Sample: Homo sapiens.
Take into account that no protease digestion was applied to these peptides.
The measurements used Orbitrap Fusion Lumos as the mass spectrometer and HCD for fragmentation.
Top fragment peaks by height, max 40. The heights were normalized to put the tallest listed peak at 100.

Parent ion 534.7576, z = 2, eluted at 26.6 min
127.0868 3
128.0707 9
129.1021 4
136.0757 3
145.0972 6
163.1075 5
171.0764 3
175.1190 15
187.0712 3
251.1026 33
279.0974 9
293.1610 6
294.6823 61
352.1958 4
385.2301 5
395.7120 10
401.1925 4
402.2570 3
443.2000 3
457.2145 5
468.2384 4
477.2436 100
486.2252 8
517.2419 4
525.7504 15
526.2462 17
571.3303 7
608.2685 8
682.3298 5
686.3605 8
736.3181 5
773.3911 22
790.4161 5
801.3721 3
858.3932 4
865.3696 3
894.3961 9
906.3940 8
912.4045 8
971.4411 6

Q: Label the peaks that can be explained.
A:
175.1190,y1 +R
402.2570,y3 +AR
294.6823,y5++ +SV
352.1958,y6++ +D
790.4161,y7 +S
395.7120,y7++
477.2436,y8++ +Y
279.0974,b2 +DY
894.3961,b8
385.2301,y3-NH3
571.3303,y5-NH3
686.3605,y6-NH3
773.3911,y7-NH3
468.2384,y8-H2O++
251.1026,a2
525.7504,precursor-H2O++
526.2462,precursor-NH3++
136.0757,immonium Y

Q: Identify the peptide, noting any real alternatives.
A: DYSDSVARR
Confidence in the match: almost certain, 99%

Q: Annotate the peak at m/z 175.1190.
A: The peak at m/z 175.1190 is y1: the last residue (R), charge 1+.